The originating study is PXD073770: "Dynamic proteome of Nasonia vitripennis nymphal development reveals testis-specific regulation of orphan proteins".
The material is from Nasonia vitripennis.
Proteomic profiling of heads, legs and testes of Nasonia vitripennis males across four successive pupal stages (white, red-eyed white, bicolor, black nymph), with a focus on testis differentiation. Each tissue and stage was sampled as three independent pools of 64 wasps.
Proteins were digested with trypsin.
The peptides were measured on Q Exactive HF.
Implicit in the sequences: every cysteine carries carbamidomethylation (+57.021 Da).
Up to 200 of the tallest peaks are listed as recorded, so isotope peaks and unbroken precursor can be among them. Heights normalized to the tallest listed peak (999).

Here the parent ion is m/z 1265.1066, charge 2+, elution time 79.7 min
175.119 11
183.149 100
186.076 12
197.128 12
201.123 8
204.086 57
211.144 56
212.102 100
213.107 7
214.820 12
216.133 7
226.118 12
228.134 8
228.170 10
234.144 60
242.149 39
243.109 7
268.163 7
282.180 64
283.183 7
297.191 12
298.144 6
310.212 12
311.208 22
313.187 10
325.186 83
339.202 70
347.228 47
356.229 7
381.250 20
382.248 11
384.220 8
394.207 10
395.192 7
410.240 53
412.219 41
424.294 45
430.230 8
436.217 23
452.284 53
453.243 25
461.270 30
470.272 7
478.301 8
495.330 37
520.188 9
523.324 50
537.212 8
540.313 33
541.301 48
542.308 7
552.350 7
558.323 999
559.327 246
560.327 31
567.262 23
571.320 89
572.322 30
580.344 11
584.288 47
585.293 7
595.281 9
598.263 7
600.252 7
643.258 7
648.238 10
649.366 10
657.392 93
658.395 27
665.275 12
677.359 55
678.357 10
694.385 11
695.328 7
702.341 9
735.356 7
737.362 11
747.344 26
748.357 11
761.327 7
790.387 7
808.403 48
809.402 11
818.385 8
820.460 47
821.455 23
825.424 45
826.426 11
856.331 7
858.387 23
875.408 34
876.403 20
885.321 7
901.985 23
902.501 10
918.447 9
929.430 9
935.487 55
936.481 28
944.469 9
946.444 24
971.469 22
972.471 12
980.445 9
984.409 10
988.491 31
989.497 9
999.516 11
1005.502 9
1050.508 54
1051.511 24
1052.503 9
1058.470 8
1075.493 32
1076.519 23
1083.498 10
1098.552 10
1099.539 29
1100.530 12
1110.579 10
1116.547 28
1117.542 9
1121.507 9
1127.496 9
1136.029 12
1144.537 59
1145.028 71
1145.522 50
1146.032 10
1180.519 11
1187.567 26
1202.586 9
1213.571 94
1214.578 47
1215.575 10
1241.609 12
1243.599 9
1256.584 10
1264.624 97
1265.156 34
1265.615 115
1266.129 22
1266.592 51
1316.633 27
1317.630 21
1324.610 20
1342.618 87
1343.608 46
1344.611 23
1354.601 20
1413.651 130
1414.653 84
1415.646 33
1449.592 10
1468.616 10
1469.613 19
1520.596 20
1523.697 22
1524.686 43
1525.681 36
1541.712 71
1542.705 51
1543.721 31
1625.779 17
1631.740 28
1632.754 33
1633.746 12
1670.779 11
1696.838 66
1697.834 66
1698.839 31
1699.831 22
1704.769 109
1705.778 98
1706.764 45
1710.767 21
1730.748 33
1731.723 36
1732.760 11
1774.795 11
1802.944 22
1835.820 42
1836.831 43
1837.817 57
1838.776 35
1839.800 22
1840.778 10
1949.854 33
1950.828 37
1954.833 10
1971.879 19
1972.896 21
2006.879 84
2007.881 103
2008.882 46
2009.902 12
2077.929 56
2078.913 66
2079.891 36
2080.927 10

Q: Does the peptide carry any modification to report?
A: No, none to report.

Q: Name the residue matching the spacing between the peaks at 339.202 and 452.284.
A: The gap equals 113.082 and corresponds to leucine or isoleucine (L/I), which has a residue mass of 113.084.

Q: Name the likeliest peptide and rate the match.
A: LGAPIAGNMYQAEYDDYVPNISK, very high

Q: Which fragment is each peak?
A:
y2	234.144
y3	347.228
y4	461.270
y5	558.323
y6	657.392
y7	820.460
y8	935.487
y9	1050.508
y10	1213.571
y11	1342.618
y12	1413.651
y13	1541.712
y14	1704.769
y15	1835.820
y16	1949.854
y17	2006.879
y18	2077.929
y20²⁺	1144.537
b3	242.149
b4	339.202
b5	452.284
b6	523.324
b7	580.344
b8	694.385
b9	825.424
b10	988.491
b11	1116.547
b13	1316.633
b18	1971.879
y2-H2O	216.133
y5-H2O	540.313
y5-NH3	541.301
y8-NH3	918.447
y11-H2O	1324.610
y13-H2O	1523.697
y13-NH3	1524.686
y20-NH3²⁺	1136.029
b8-NH3	677.359
b9-NH3	808.403
b10-NH3	971.469
b11-H2O	1098.552
b18-NH3	1954.833
a4	311.208
a5	424.294
a6	495.330
a7	552.350
parent-NH3²⁺	1256.584
int(PI-CO)	183.149
int(VP)	197.128
int(IS)	201.123
int(PI)	211.144
int(PN)	212.102
int(GAP)	226.118
int(NI)	228.134
int(AGN)	243.109
int(API)	282.180
int(PNI)	325.186
int(PNIS)	412.219
int(PIAGN)	453.243
int(NMYQ)	537.212
int(PIAGNM)	584.288
int(PN) M+1	213.107
int(API) M+1	283.183
y5-NH3 M+1	542.308
y5 M+1	559.327
y5 M+2	560.327
int(PIAGNM) M+1	585.293
y6 M+1	658.395
b8-NH3 M+1	678.357
b9-NH3 M+1	809.402
b9 M+1	826.426
b10-NH3 M+1	972.471
b10 M+1	989.497
y9 M+1	1051.511
b11 M+1	1117.542
y10 M+1	1214.578
y10 M+2	1215.575
b13 M+1	1317.630
y12 M+1	1414.653
y12 M+2	1415.646
y13-NH3 M+1	1525.681
y13 M+1	1542.705
y13 M+2	1543.721
y14 M+1	1705.778
y15 M+1	1836.831
b18 M+1	1972.896
y17 M+1	2007.881
y17 M+2	2008.882
y17 M+3	2009.902